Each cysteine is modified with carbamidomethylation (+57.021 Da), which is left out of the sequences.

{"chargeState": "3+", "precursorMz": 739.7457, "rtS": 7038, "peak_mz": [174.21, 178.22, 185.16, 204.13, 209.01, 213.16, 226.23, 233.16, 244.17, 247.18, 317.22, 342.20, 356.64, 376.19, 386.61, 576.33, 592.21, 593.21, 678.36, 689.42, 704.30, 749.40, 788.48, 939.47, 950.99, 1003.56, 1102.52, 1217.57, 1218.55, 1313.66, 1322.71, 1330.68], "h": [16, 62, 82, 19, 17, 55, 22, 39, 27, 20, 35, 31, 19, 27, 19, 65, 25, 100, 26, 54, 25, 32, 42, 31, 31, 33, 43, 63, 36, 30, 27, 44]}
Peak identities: {"185.16": "a2", "213.16": "b2", "317.22": "y3", "342.20": "b3", "576.33": "y6", "689.42": "y7", "788.48": "y8", "1313.66": "b12-NH3", "1322.71": "y13", "1330.68": "b12"}
Putative peptide: VLEFAVVHNYSAVVLGTTAVK [90%]
Intensity explained: 39%
Source protein: N-acetylaspartate synthetase (NAT8L, Q8N9F0)
Protein positions: 232-252
Protein's organism: Homo sapiens
Precursor neutral mass: 2216.215 Da
Order not shown by the fragments: V1-L2, F4-H8, N9-A12, G16-T18, A19-K21

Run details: Sample source (organism): Homo sapiens. Experimental condition: material: retinal pigment epithelium, organelle-enriched fraction; clinical group: early AMD (Minnesota Grading System stage 2). The protease used was trypsin. Instrument = Orbitrap Fusion Lumos.